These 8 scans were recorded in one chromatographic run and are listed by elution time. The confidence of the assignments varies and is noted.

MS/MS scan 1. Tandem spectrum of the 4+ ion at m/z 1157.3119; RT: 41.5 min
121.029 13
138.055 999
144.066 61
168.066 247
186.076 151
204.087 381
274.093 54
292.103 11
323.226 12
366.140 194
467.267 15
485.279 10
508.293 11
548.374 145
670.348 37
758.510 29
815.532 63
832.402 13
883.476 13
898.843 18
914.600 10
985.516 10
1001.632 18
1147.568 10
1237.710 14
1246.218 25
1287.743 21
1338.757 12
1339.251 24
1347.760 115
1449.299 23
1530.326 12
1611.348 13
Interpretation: (tmtpro)-LHINHNNLTESVGPLPK(tmtpro) carrying about 2134 Da of N-glycan of unsettled composition, taking the precursor as the M+1 isotope peak, probability 0.90
Fragment assignments:
548.374,y2
758.510,y4
815.532,y5
914.600,y6
1001.632,y7
508.293,b6-H2O 2+
138.055,ox HexNAc fragment
144.066,ox HexNAc fragment
168.066,ox HexNAc-2H2O
186.076,ox HexNAc-H2O
204.087,ox HexNAc
366.140,ox HexHexNAc
898.843,Y1 3+
1246.218,Y0 2+
1347.760,Y1 2+
1449.299,Y2 2+
1530.326,Y3 2+
1611.348,Y4 2+

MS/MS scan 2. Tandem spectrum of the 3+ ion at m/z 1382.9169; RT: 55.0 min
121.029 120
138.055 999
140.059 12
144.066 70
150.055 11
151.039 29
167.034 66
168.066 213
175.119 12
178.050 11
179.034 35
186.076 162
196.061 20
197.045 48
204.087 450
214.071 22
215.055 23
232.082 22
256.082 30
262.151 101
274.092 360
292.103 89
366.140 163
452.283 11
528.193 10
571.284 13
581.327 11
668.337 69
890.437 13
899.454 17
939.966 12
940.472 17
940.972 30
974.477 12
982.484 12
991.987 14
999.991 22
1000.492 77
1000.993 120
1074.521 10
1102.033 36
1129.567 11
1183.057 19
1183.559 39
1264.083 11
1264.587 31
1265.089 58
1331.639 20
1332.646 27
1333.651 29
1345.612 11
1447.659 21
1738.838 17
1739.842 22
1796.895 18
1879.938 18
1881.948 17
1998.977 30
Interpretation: none found

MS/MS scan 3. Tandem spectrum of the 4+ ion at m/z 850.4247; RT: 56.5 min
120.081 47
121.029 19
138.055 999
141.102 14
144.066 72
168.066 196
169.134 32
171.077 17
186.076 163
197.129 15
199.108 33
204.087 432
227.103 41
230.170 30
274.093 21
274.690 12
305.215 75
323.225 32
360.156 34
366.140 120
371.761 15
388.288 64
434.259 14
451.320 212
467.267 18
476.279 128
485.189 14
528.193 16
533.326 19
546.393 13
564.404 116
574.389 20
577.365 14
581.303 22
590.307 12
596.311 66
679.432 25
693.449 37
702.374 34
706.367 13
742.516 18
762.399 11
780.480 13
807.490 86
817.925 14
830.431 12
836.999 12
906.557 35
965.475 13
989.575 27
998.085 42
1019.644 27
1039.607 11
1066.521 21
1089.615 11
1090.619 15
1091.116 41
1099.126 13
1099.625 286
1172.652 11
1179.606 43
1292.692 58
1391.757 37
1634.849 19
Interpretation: (tmtpro)-EVN(HexNAc3Hex4Fuc1)DTLLVNELK(tmtpro), probability 0.90
Fragment assignments:
451.320,y1
564.404,y2
693.449,y3
807.490,y4
906.557,y5
1019.644,y6
434.259,b1
533.326,b2
762.399,b4
1089.615,b7
546.393,y2-H2O
138.055,ox HexNAc fragment
144.066,ox HexNAc fragment
168.066,ox HexNAc-2H2O
186.076,ox HexNAc-H2O
204.087,ox HexNAc
366.140,ox HexHexNAc
528.193,ox Hex2HexNAc
998.085,Y0 2+
1099.625,Y1 2+
1172.652,Y1+Fuc 2+
305.215,whole tag

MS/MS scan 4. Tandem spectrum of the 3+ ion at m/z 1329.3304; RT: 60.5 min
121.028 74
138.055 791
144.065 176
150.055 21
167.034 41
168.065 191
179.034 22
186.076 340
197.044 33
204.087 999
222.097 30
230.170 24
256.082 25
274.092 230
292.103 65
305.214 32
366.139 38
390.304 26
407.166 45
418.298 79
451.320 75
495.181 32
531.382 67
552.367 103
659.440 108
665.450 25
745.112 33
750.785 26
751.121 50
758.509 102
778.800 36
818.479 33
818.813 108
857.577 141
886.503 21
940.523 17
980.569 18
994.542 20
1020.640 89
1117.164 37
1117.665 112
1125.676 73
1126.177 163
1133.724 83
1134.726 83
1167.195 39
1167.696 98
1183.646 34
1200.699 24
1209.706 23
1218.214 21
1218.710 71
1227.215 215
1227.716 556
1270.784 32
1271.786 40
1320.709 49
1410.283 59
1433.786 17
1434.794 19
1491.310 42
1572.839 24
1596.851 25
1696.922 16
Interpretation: (tmtpro)-LLQVVYLHSNNITK(tmtpro) with an N-glycan of about 1736 Da, composition not settled, probability 0.90
Fragment assignments:
451.320,y1
552.367,y2
665.450,y3
980.569,y6
418.298,b1
531.382,b2
659.440,b3
758.509,b4
857.577,b5
1020.640,b6
1133.724,b7
1270.784,b8
390.304,a1
138.055,ox HexNAc fragment
144.065,ox HexNAc fragment
168.065,ox HexNAc-2H2O
186.076,ox HexNAc-H2O
204.087,ox HexNAc
274.092,ox NeuAc-H2O
292.103,ox NeuAc
366.139,ox HexHexNAc
750.785,Y0 3+
818.479,Y1 3+
1125.676,Y0 2+
1227.215,Y1 2+
305.214,whole tag
751.121,Y0 3+ isotope
1126.177,Y0 2+ isotope
1134.726,b7 isotope
1227.716,Y1 2+ isotope
1271.786,b8 isotope

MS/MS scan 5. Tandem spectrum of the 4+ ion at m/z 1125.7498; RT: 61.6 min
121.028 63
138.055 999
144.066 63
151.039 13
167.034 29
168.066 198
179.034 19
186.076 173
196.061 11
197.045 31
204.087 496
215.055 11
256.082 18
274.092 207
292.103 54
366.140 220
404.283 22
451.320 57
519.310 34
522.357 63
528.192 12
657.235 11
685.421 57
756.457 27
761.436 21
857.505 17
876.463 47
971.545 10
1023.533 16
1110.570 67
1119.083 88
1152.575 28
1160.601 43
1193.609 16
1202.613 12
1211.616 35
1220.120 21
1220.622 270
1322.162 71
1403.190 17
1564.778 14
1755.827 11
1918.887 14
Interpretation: (tmtpro)-VDLEDFENNTAYAK(tmtpro) with an N-glycan of about 2263 Da, composition not settled, probability 0.90
Fragment assignments:
451.320,y1
522.357,y2
685.421,y3
756.457,y4
857.505,y5
971.545,y6
404.283,b1
519.310,b2
761.436,b4
876.463,b5
1023.533,b6
1152.575,b7
138.055,ox HexNAc fragment
144.066,ox HexNAc fragment
168.066,ox HexNAc-2H2O
186.076,ox HexNAc-H2O
204.087,ox HexNAc
274.092,ox NeuAc-H2O
292.103,ox NeuAc
366.140,ox HexHexNAc
528.192,ox Hex2HexNAc
657.235,ox HexHexNAcNeuAc
1119.083,Y0 2+
1220.622,Y1 2+
1322.162,Y2 2+
1403.190,Y3 2+

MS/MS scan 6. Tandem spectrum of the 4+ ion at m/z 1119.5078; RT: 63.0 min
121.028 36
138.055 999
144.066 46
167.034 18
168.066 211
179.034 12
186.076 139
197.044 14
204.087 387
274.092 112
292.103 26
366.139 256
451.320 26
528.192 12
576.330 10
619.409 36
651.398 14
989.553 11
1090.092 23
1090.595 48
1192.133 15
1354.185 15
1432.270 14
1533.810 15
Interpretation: not identified

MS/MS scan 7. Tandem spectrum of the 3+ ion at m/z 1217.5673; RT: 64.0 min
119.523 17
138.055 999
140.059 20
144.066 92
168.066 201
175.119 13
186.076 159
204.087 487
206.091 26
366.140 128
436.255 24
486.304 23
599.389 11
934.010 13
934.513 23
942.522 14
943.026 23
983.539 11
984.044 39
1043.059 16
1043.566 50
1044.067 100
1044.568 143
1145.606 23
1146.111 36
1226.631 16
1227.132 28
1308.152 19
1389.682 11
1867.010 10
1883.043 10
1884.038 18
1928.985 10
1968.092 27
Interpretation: no confident match

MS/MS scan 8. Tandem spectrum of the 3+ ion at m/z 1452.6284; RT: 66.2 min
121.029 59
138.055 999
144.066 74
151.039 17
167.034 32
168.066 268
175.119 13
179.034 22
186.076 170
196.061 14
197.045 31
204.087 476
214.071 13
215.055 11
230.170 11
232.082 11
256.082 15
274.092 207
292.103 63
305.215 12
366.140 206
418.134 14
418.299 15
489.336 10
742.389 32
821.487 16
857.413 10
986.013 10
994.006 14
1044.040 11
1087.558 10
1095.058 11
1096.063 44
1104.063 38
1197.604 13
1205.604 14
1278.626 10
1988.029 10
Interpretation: (tmtpro)-LAN(HexNAc4Hex6NeuAc2)LTQGEDQYYLR picked at isotope +1, probability 0.90
Fragment assignments:
175.119,y1
742.389,y5
857.413,y6
418.299,b1
489.336,b2
138.055,ox HexNAc fragment
144.066,ox HexNAc fragment
168.066,ox HexNAc-2H2O
186.076,ox HexNAc-H2O
204.087,ox HexNAc
274.092,ox NeuAc-H2O
292.103,ox NeuAc
366.140,ox HexHexNAc
1096.063,Y1 2+
1197.604,Y2 2+
1278.626,Y3 2+
1988.029,Y0
305.215,whole tag

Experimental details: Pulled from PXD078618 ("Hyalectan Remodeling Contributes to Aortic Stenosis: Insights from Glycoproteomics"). Taxonomy: Homo sapiens. Guanidine HCl extracts of valve leaflets; reduction, alkylation, trypsin/LysC digestion, C18 cleanup, TMTpro 16plex labelling, HILIC-Z glycopeptide enrichment into 16 fractions; nanoLC C18 on Orbitrap Ascend with HCD-alt-EThcD. Digest: trypsin. MS instrument: Orbitrap Ascend | fragmentation: HCD.